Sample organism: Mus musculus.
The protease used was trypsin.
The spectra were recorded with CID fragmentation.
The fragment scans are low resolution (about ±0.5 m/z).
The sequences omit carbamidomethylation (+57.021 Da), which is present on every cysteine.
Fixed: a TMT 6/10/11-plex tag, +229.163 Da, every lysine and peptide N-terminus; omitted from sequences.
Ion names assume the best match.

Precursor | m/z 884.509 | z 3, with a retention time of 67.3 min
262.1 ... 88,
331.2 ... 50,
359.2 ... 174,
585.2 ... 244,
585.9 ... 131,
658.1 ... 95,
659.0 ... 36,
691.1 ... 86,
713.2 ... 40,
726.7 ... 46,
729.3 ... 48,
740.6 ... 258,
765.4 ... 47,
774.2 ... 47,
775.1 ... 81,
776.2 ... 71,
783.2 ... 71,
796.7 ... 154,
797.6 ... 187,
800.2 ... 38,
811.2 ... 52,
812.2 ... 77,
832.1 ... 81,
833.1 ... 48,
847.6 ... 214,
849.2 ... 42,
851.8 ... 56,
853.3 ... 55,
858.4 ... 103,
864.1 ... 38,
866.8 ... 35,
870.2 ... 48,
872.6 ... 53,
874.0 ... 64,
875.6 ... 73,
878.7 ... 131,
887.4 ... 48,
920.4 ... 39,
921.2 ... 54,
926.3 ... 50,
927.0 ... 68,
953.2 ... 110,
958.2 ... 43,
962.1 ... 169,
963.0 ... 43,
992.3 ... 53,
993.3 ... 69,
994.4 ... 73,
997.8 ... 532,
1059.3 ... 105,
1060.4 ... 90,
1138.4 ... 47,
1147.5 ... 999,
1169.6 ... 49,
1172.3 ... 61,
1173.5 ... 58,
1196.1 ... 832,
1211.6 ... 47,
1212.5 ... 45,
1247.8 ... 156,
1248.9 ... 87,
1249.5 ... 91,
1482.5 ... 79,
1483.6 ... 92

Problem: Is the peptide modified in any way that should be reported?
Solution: No, there is none to report.

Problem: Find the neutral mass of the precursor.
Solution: By the relation M = (m/z − 1.00728) × 3, M is 2650.505 Da.

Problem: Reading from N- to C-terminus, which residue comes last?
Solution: Arginine, i.e. R.

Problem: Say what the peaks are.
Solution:
y2 262.1
y6 658.1
y7 729.3
y8 800.2
y9 887.4
y11 1059.3
y12 1172.3
y15 1482.5
y16^2+ 920.4
y21^2+ 1147.5
b1 359.2
b5 713.2
b6 812.2
b7 1169.6
b7^2+ 585.2
b9^2+ 691.1
b10^2+ 740.6
b11^2+ 796.7
b12^2+ 847.6
b15^2+ 962.1
b16^2+ 997.8
b20^2+ 1196.1
b8-17 1249.5
b13-18^2+ 874.0
b15-18^2+ 953.2
a1 331.2
p-18^3+ 878.7
y6 iso1 659.0

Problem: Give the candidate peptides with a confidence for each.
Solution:
1) EPGSIVKPNVLTASAAPLADSR (0.99)

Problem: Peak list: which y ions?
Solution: y2, y6, y7, y8, y9, y11, y12, y15, y16 and y21.

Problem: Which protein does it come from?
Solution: Protein phosphatase 1 regulatory subunit 12C (Ppp1r12c, Q3UMT1), residues 506 to 527.

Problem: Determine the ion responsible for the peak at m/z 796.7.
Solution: m/z 796.7 is identified as b11^2+, representing the first 11 residues (EPGSIVKPNVL), charge 2+.

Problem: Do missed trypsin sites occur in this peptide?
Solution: There are none.